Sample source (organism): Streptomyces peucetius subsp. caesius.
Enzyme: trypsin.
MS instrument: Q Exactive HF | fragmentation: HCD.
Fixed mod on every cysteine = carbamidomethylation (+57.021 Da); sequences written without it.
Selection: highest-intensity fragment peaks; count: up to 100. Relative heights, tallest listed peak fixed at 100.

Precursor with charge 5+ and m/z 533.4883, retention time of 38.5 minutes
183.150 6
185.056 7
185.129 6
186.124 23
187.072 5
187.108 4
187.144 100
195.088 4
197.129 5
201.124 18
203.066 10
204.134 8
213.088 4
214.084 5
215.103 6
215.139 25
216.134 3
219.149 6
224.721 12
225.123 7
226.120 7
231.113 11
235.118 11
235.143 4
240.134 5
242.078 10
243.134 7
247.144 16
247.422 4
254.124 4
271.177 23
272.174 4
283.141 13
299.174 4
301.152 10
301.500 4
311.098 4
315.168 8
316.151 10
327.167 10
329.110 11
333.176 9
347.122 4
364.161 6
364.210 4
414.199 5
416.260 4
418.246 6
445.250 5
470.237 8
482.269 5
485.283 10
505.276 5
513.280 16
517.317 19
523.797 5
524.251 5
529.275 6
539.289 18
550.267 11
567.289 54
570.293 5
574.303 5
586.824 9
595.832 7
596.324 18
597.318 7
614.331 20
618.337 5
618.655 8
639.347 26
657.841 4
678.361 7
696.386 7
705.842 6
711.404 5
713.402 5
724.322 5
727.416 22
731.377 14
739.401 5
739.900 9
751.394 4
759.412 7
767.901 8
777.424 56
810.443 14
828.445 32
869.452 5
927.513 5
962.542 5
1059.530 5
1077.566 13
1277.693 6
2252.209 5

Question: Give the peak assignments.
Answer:
m/z 204.134: y2 +GK
m/z 333.176: y3 +E
m/z 470.237: y4 +H
m/z 567.289: y5 +P
m/z 777.424: y7 +PL
m/z 962.542: y9 +GK
m/z 1077.566: y10 +D
m/z 539.289: y10 2+
m/z 595.832: y11 2+ +I
m/z 1277.693: y12 +S
m/z 639.347: y12 2+
m/z 739.401: y14 2+ +SI
m/z 513.280: y24 5+
m/z 215.139: b2 +TI
m/z 485.283: b4 +NR
m/z 727.416: b6 +LE
m/z 364.210: b6 2+
m/z 828.445: b7 +T
m/z 927.513: b8 +V
m/z 186.124: y2-H2O
m/z 187.108: y2-NH3
m/z 315.168: y3-H2O
m/z 316.151: y3-NH3
m/z 550.267: y5-NH3
m/z 759.412: y7-H2O
m/z 586.824: y11-H2O 2+
m/z 197.129: b2-H2O
m/z 810.443: b7-H2O
m/z 187.144: a2
m/z 185.056: DS-H2O internal
m/z 187.072: EG internal
m/z 201.124: TV internal
m/z 203.066: DS internal
m/z 215.103: VD internal
m/z 225.123: LE-H2O internal
m/z 235.118: PH internal
m/z 243.134: LE internal
m/z 301.152: DGK internal
m/z 347.122: DSGS internal
m/z 364.161: PHE internal
m/z 574.303: PLPHE internal

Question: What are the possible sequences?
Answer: {"TINRLETVDSGSISIDGKPLPHEGK": 0.99}